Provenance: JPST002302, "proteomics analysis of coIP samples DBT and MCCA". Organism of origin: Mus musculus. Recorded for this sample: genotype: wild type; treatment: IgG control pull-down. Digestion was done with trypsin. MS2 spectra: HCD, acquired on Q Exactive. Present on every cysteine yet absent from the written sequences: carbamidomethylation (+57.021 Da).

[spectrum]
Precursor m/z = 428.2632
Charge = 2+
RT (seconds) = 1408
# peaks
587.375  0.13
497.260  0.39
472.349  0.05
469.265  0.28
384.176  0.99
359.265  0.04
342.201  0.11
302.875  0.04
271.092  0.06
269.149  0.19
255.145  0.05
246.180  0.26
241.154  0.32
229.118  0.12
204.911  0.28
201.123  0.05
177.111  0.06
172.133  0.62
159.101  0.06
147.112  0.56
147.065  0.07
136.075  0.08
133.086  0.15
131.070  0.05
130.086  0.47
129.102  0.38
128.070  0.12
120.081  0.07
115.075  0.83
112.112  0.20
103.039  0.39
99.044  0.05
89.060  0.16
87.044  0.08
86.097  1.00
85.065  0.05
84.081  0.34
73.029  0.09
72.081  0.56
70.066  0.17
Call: (+26.02)-LEDLIVK (high)
Modified residues: an acetaldehyde adduct on the N-terminus
Calculated monoisotopic mass: 854.5113 Da
Share of listed intensity explained: 65%
Bond coverage: 5 of 6
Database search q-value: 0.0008
Protein: Acetyl-CoA acetyltransferase, mitochondrial (Acat1, Q8QZT1)
Protein's organism: Mus musculus
Precursor neutral mass: 854.512 Da
Order not shown by the fragments: L1-E2
Matched peaks: 147.112 = y1; 246.180 = y2; 359.265 = y3; 472.349 = y4; 587.375 = y5; 269.149 = b2; 384.176 = b3; 497.260 = b4; 129.102 = y1-H2O; 130.086 = y1-NH3; 112.112 = a1; 241.154 = a2; 469.265 = a4; 201.123 = int DL-CO; 229.118 = int DL; 342.201 = int DLI; 72.081 = imm. V; 84.081 = imm. K-NH3; 86.097 = imm. L/I